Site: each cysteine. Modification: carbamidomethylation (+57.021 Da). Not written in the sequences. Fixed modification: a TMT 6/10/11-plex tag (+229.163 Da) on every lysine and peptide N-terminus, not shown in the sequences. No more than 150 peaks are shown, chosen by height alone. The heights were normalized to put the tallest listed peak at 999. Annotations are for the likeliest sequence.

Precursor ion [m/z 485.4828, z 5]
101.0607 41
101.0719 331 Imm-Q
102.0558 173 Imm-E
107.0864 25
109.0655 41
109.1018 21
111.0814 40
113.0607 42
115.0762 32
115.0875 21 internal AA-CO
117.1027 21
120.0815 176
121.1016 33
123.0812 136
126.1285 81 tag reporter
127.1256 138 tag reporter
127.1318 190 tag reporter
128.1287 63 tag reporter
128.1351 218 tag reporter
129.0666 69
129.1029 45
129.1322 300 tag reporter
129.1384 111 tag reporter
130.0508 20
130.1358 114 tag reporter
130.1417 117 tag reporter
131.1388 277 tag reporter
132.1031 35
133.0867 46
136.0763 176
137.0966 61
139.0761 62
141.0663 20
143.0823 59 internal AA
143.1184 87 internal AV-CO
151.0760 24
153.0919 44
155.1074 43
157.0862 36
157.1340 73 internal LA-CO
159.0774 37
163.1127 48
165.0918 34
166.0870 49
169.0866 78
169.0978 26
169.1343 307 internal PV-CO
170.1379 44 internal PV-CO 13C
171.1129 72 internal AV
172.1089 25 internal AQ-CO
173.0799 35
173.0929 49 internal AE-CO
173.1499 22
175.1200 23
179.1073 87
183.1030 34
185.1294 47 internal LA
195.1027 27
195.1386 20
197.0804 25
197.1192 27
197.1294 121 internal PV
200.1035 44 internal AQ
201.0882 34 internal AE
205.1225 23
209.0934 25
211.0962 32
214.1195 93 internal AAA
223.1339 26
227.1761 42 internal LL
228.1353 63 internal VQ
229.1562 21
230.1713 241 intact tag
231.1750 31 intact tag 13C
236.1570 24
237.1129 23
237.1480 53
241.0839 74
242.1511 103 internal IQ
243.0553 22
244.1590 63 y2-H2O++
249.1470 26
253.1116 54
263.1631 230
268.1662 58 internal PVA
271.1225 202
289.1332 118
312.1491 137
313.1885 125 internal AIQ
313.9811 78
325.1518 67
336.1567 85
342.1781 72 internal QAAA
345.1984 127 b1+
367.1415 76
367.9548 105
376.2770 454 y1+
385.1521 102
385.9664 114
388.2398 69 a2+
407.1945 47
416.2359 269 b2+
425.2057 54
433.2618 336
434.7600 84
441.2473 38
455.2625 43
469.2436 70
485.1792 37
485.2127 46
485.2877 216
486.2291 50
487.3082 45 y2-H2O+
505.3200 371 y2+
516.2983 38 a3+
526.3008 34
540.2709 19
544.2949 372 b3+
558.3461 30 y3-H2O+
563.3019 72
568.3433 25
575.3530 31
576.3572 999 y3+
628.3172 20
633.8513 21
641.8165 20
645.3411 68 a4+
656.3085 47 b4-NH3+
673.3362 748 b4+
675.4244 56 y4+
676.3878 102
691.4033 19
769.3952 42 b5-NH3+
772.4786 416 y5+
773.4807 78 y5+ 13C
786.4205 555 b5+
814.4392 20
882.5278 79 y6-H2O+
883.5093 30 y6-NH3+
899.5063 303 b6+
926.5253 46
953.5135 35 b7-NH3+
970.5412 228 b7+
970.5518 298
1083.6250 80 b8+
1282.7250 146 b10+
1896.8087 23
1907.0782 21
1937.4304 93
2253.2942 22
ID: DAQELLAIQAAAVQPVAEK
Confidence: 0.99
Other possibilities: -
Mods: only the fixed ones; Chemical formula: C102[13C]8H185N25[15N]2O33; Calculated mass: 2422.3837 Da; Intensity explained: 64%; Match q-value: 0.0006; Protein: Phasin (phaP1, Q0KBV4); Residues: 60-78; Observed mass: 2422.378 Da; Residues the ladder does not order: Q9-A10, A11-Q14

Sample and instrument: The sample was prepared from Cupriavidus necator H16. Experimental condition: strain: H16; material: cells. The proteins underwent trypsin digestion. The instrument was Q Exactive. The software merged each recognised isotope cluster into one peak at charge 1.